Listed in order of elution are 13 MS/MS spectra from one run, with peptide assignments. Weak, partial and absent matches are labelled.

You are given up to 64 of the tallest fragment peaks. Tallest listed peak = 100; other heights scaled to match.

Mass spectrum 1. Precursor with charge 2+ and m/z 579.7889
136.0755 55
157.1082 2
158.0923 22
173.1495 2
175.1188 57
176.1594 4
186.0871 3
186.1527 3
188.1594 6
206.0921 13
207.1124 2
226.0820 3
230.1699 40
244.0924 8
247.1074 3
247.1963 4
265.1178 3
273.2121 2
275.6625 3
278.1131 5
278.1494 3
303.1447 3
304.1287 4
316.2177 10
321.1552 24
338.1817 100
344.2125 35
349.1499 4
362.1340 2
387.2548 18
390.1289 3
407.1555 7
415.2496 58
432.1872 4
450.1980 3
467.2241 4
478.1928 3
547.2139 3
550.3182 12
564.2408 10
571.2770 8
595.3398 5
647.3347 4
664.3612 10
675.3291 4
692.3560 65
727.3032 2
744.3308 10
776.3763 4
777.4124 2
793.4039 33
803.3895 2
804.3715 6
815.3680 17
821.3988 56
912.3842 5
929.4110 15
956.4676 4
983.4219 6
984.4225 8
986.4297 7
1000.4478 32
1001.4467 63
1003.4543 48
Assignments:
Y immonium 136.0755
y(1)-H2O 157.1082
y(1)-NH3 158.0923
y(1) 175.1188
NE-H2O internal 226.0820
tag ion 230.1699
NE internal 244.0924
YN internal 278.1131
a(1) 316.2177
y(2)-NH3 321.1552
y(2) 338.1817
b(1) 344.2125
AYN internal 349.1499
a(2) 387.2548
YNE internal 407.1555
b(2) 415.2496
y(3)-NH3 450.1980
y(3) 467.2241
AYNE internal 478.1928
a(3) 550.3182
y(4)-NH3 564.2408
precursor-NH3++ 571.2770
a(4) 664.3612
b(4)-NH3 675.3291
b(4) 692.3560
y(5)-NH3 727.3032
y(5) 744.3308
a(5) 793.4039
b(5)-H2O 803.3895
b(5)-NH3 804.3715
y(6) 815.3680
b(5) 821.3988
Match: [+229.1629]-NAYNEYR - 0.70; another sequence or form - 0.30

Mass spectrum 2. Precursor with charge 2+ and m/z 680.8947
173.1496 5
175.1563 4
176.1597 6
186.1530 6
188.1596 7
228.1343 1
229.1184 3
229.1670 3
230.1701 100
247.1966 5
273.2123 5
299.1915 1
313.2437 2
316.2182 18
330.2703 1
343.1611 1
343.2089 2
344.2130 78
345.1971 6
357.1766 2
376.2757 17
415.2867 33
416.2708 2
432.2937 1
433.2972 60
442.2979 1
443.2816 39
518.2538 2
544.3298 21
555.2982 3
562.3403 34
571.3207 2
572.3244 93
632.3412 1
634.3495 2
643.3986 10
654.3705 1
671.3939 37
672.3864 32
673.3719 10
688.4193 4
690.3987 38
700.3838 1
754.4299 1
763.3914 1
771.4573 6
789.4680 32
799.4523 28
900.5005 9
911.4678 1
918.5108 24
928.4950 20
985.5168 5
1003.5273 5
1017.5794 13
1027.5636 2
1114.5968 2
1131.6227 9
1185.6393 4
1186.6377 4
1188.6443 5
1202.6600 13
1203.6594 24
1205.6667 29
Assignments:
VQ internal 228.1343
VE internal 229.1184
tag ion 230.1701
a(1) 316.2182
b(1) 344.2130
EVQ internal 357.1766
y(1) 376.2757
a(2) 415.2867
y(2)-NH3 416.2708
y(2) 433.2972
b(2) 443.2816
a(3) 544.3298
b(3)-NH3 555.2982
y(3) 562.3403
b(3) 572.3244
a(4) 643.3986
b(4)-NH3 654.3705
b(4) 671.3939
precursor-NH3++ 672.3864
y(4)-NH3 673.3719
y(4) 690.3987
y(5)-H2O 771.4573
y(5) 789.4680
b(5) 799.4523
y(6)-H2O 900.5005
b(6)-NH3 911.4678
y(6) 918.5108
b(6) 928.4950
b(7) 985.5168
y(7) 1017.5794
Match: [+229.1629]-NVEVQEGK[+229.1629] - 0.99
Modifications: a TMT 6/10/11-plex tag on the N-terminus and a TMT 6/10/11-plex tag on K8 | Formula: C53[13C]8H103N13[15N]2O19 | Mass error: -1.1 ppm | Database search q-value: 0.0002 | Organism: Drosophila melanogaster | Order not fixed by the main ion series: none

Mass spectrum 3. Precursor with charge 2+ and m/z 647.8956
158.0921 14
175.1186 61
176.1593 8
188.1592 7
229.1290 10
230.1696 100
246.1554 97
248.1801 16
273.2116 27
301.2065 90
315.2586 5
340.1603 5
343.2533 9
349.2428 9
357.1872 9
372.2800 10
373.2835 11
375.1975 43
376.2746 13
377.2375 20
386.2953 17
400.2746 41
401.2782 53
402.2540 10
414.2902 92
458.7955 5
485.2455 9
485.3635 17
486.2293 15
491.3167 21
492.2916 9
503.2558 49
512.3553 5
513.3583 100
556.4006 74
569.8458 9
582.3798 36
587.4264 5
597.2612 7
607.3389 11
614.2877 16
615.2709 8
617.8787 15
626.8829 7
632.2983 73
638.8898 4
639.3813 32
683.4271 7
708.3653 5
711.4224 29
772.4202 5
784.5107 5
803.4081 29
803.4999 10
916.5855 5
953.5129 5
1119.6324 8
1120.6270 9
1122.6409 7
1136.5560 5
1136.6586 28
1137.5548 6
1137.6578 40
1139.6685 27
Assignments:
y(1)-NH3 158.0921
y(1) 175.1186
tag ion 230.1696
b(4)++ 458.7955
y(4) 492.2916
b(1) 587.4264
precursor-H2O++ 638.8898
precursor-NH3++ 639.3813
y(6) 708.3653
b(3) 803.4999
b(4) 916.5855
Match: [+229.1629]-K[+229.1629]SEIFGR - 0.40; another sequence or form - 0.60

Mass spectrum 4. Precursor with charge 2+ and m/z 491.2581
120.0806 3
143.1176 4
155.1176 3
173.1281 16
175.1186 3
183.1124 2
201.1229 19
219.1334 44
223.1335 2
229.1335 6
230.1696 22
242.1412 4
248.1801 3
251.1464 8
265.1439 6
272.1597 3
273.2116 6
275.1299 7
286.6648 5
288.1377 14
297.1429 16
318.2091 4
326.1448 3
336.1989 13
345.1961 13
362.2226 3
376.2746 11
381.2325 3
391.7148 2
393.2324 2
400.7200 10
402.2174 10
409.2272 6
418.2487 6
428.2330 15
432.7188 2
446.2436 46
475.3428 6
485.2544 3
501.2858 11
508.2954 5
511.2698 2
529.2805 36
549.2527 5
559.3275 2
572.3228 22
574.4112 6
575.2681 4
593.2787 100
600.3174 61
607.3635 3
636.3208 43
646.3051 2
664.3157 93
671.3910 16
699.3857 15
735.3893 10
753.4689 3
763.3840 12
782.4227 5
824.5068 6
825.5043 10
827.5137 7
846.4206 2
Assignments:
y(2)-H2O 201.1229
y(2) 219.1334
tag ion 230.1696
AVT internal 272.1597
b(1) 345.1961
a(2) 418.2487
b(2)-H2O 428.2330
b(2) 446.2436
b(3)-CH4SO 529.2805
b(3)-H2O 575.2681
b(3) 593.2787
b(4)-CH4SO 600.3174
a(4) 636.3208
b(4)-H2O 646.3051
b(4) 664.3157
b(5)-CH4SO 699.3857
a(5) 735.3893
b(5) 763.3840
b(6)-H2O 846.4206
Match: [+229.1629]-DTM[+15.9949]AVTV - 0.75; another sequence or form - 0.25

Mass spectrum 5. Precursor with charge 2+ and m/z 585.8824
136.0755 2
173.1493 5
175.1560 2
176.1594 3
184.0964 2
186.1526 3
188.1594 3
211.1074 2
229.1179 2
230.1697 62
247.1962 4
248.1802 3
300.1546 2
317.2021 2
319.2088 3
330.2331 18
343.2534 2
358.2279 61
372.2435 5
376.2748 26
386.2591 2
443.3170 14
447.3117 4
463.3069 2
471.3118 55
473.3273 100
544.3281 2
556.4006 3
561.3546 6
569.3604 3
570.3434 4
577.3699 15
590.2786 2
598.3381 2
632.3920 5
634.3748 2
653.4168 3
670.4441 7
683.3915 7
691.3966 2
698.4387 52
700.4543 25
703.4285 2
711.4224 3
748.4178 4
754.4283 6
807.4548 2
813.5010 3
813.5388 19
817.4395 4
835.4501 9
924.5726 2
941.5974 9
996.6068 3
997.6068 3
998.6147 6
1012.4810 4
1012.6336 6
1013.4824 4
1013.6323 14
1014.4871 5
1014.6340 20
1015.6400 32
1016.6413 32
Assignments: no assignments
Match: no reliable match

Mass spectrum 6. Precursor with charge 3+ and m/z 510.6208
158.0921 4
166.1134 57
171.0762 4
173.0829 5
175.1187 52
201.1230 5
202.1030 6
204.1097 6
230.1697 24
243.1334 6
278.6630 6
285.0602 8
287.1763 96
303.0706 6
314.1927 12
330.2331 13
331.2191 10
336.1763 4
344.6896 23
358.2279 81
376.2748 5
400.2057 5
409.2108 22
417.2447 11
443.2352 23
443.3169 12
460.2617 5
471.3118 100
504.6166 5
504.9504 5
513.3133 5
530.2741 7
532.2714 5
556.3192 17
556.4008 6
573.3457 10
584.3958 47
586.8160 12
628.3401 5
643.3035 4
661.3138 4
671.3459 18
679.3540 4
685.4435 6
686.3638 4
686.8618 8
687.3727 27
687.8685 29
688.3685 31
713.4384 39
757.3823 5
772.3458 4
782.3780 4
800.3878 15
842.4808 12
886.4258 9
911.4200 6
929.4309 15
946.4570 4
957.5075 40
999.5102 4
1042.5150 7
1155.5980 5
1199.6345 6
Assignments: no assignments
Match: unassigned

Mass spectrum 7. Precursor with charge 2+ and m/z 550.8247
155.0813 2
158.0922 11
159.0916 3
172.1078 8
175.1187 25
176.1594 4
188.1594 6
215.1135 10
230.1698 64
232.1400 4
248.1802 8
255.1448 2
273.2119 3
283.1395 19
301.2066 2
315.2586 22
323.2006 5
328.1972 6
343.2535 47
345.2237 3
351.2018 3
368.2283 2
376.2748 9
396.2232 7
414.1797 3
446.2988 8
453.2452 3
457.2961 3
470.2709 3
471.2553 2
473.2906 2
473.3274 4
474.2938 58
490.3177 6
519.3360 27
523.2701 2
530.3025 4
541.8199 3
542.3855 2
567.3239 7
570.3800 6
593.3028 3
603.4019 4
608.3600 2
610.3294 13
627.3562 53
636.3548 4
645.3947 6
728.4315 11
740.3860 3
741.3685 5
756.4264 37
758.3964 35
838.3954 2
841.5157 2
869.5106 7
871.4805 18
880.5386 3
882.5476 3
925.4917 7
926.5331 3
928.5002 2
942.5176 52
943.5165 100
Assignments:
PG internal 155.0813
y(1)-NH3 158.0922
y(1) 175.1187
y(2)-NH3 215.1135
tag ion 230.1698
y(2) 232.1400
PGQ internal 283.1395
a(1) 315.2586
y(3)-NH3 328.1972
b(1) 343.2535
y(3) 345.2237
PGQL internal 396.2232
MPGQ internal 414.1797
a(2) 446.2988
PGQLG internal 453.2452
b(2) 474.2938
y(5) 530.3025
precursor-H2O++ 541.8199
y(6)-NH3 610.3294
y(6) 627.3562
a(5) 728.4315
y(7)-NH3 741.3685
b(5) 756.4264
y(7) 758.3964
a(6) 841.5157
b(6) 869.5106
b(7) 926.5331
Match: [+229.1629]-LMPGQLGR - 0.98
Modifications: a TMT 6/10/11-plex tag on the N-terminus | Formula: C45[13C]4H86N13[15N]O12S | Mass error: -2.4 ppm | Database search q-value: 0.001 | Order not fixed by the main ion series: G4-Q5

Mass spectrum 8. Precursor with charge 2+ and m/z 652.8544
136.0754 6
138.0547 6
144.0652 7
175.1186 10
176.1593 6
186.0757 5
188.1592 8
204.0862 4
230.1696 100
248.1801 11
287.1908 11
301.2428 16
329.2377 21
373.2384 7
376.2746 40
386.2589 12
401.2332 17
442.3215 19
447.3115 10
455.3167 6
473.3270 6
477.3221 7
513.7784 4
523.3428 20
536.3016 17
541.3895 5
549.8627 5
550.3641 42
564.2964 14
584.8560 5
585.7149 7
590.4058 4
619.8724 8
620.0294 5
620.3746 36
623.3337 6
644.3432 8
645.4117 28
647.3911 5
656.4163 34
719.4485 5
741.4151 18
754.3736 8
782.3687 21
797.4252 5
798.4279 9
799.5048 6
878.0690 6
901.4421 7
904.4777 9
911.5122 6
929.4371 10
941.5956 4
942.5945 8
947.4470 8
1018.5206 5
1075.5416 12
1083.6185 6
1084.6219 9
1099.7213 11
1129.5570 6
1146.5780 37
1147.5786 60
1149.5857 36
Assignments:
Y immonium 136.0754
tag ion 230.1696
b(1) 287.1908
a(2) 373.2384
y(1) 376.2746
b(2) 401.2332
y(2) 523.3428
a(3) 536.3016
b(3) 564.2964
precursor-NH3++ 644.3432
y(4) 741.4151
a(5) 754.3736
b(5) 782.3687
a(6) 901.4421
y(5) 904.4777
b(6) 929.4371
y(6) 1018.5206
Match: [+229.1629]-GNYSMFK[+229.1629] - 0.75; another sequence or form - 0.25

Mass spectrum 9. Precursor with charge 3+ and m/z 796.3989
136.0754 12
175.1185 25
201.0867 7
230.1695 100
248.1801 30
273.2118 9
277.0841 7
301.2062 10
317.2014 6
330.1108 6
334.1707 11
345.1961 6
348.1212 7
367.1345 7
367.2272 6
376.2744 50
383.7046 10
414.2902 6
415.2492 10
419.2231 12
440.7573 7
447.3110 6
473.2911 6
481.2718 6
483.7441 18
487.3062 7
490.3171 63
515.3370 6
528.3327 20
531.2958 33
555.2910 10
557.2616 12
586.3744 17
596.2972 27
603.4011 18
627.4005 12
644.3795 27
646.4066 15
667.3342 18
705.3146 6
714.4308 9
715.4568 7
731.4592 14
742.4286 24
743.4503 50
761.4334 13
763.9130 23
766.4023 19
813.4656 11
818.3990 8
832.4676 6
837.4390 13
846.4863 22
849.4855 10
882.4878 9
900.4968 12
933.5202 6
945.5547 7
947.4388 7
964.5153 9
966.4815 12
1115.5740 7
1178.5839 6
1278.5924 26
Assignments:
y(1) 175.1185
tag ion 230.1695
b(6)++ 440.7573
b(3) 531.2958
b(8)++ 555.2910
b(4) 644.3795
y(6) 705.3146
a(5) 715.4568
b(5) 743.4503
y(7) 818.3990
y(8) 947.4388
y(11) 1278.5924
Match: [+229.1629]-VSDIVHNDPSFEIATNEDR - 0.85; another sequence or form - 0.15
Modifications: a TMT 6/10/11-plex tag on the N-terminus | Formula: C99[13C]4H160N27[15N]O37 | Mass error: +6.1 ppm | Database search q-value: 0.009 | Organism: Drosophila melanogaster | Order not fixed by the main ion series: V1-D3, N7-D8, P9-F11, A14-D18

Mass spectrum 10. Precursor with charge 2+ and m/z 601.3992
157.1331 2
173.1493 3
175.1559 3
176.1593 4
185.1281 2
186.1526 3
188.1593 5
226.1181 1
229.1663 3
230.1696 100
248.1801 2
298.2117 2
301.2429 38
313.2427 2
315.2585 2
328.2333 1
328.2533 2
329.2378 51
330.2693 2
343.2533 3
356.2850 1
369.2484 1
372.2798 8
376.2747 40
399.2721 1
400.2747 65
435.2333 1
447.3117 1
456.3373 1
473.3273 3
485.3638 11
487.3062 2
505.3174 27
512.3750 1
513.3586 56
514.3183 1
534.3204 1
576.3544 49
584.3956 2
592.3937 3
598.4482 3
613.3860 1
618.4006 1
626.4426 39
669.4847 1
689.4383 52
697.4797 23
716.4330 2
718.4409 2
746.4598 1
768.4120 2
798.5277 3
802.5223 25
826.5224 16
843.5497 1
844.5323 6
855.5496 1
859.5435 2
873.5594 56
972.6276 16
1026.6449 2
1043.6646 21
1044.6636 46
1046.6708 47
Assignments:
AI-CO internal 157.1331
AI internal 185.1281
tag ion 230.1696
AIL internal 298.2117
a(1) 301.2429
b(1) 329.2378
AILA internal 369.2484
a(2) 372.2798
y(1) 376.2747
b(2) 400.2747
a(3) 485.3638
y(2)-H2O 487.3062
y(2) 505.3174
b(3) 513.3586
y(3) 576.3544
precursor-H2O++ 592.3937
a(4) 598.4482
b(4) 626.4426
a(5) 669.4847
y(4) 689.4383
b(5) 697.4797
a(6) 798.5277
y(5) 802.5223
b(6) 826.5224
y(6)-H2O 855.5496
y(6) 873.5594
Match: [+229.1629]-VAILAEK[+229.1629] - 0.80; [+229.1629]-VALLAEK[+229.1629] - 0.10

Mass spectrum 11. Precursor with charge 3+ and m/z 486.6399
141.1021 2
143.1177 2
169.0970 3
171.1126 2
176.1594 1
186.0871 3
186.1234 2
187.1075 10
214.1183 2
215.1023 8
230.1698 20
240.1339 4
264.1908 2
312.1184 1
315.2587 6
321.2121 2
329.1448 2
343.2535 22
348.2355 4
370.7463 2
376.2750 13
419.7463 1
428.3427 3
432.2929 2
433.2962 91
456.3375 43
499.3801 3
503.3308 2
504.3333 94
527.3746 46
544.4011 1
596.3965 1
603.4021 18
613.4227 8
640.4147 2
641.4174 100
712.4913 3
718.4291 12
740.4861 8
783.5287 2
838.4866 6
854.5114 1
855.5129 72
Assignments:
VA-CO internal 143.1177
VA internal 171.1126
AN internal 186.0871
NV-CO internal 186.1234
VD-CO internal 187.1075
NV internal 214.1183
VD internal 215.1023
tag ion 230.1698
a(1) 315.2587
NVD internal 329.1448
b(1) 343.2535
y(1) 376.2750
a(2) 428.3427
y(2) 433.2962
b(2) 456.3375
a(3) 499.3801
y(3) 504.3333
b(3) 527.3746
y(4) 603.4021
a(4) 613.4227
b(4) 641.4174
a(5) 712.4913
y(5) 718.4291
b(5) 740.4861
b(6)-NH3 838.4866
b(6) 855.5129
Match: [+229.1629]-LLANVDVAGK[+229.1629] - 0.99
Modifications: a TMT 6/10/11-plex tag on the N-terminus and a TMT 6/10/11-plex tag on K10 | Formula: C60[13C]8H118N14[15N]2O18 | Mass error: -2.8 ppm | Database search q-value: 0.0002 | Organism: Drosophila melanogaster | Order not fixed by the main ion series: none

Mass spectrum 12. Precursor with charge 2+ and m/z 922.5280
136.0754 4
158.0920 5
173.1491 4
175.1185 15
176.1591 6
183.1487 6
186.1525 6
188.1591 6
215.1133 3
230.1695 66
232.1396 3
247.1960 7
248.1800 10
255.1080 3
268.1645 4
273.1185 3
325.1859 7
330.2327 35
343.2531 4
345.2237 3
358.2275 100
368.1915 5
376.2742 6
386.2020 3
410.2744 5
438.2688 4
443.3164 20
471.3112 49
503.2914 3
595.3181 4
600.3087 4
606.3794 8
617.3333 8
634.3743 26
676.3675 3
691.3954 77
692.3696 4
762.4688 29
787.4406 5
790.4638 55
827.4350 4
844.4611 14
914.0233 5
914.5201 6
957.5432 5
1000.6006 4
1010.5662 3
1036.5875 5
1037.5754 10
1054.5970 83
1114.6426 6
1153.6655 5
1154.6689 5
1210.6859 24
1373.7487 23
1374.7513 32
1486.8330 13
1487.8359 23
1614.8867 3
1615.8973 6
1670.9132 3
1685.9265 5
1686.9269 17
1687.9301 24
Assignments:
Y immonium 136.0754
y(1)-NH3 158.0920
y(1) 175.1185
y(2)-NH3 215.1133
tag ion 230.1695
y(2) 232.1396
PIG internal 268.1645
GGGT internal 273.1185
PIGG internal 325.1859
a(1) 330.2327
y(3) 345.2237
b(1) 358.2275
PIGGI internal 438.2688
a(2) 443.3164
b(2) 471.3112
y(5) 503.2914
y(7)-NH3 600.3087
a(3) 606.3794
y(7) 617.3333
b(3) 634.3743
b(4) 691.3954
a(5) 762.4688
y(9) 787.4406
b(5) 790.4638
y(10)-NH3 827.4350
y(10) 844.4611
precursor-NH3++ 914.0233
precursor-NH3++ isotope 914.5201
y(11) 957.5432
b(7) 1000.6006
y(12)-H2O 1036.5875
y(12)-NH3 1037.5754
y(12) 1054.5970
b(9) 1114.6426
y(13) 1153.6655
y(13) isotope 1154.6689
y(14) 1210.6859
y(15) 1373.7487
y(15) isotope 1374.7513
y(16) 1486.8330
y(16) isotope 1487.8359
Match: [+229.1629]-QIYGVPIGGIGGGTIGR - 0.99
Modifications: a TMT 6/10/11-plex tag on the N-terminus | Formula: C80[13C]4H139N22[15N]O23 | Mass error: -5.7 ppm | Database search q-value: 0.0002 | Order not fixed by the main ion series: G13-T14

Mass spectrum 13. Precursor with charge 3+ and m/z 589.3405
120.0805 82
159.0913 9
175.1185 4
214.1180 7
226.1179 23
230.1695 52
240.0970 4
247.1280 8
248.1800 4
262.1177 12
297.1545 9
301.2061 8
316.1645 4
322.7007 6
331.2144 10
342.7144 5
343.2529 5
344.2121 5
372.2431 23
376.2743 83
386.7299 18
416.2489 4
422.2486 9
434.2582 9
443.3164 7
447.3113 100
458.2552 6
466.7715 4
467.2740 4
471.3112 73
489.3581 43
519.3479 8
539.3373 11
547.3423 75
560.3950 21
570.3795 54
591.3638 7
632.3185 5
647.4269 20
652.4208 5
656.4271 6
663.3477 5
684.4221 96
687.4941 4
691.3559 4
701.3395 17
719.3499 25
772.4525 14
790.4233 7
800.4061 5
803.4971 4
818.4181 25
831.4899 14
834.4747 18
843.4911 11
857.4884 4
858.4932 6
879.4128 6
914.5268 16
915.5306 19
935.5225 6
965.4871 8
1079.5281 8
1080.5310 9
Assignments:
F immonium 120.0805
tag ion 230.1695
b(1) 344.2121
y(1) 376.2743
b(2) 458.2552
y(2) 489.3581
b(4) 632.3185
y(4) 687.4941
a(5) 691.3559
b(5)-H2O 701.3395
b(5) 719.3499
a(6) 790.4233
b(6)-H2O 800.4061
b(6) 818.4181
b(7) 965.4871
b(8) 1079.5281
b(8) isotope 1080.5310
Match: [+229.1629]-NNSSSVFNVVLK[+229.1629] - 0.90
Modifications: a TMT 6/10/11-plex tag on the N-terminus and a TMT 6/10/11-plex tag on K12 | Formula: C73[13C]8H134N18[15N]2O23 | Mass error: -8.1 ppm | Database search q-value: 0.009 | Order not fixed by the main ion series: none

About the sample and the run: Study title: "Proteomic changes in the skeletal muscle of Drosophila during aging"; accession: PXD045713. The sample is from Drosophila melanogaster. Recorded for this sample: run type: fraction series; strain: w1118; material: thorax (skeletal muscle), male; mixed conditions: age 1 week and 8 weeks; fraction: 5. The peptides result from digestion with trypsin. Peptides were fragmented with HCD and the spectra were recorded on Orbitrap Fusion.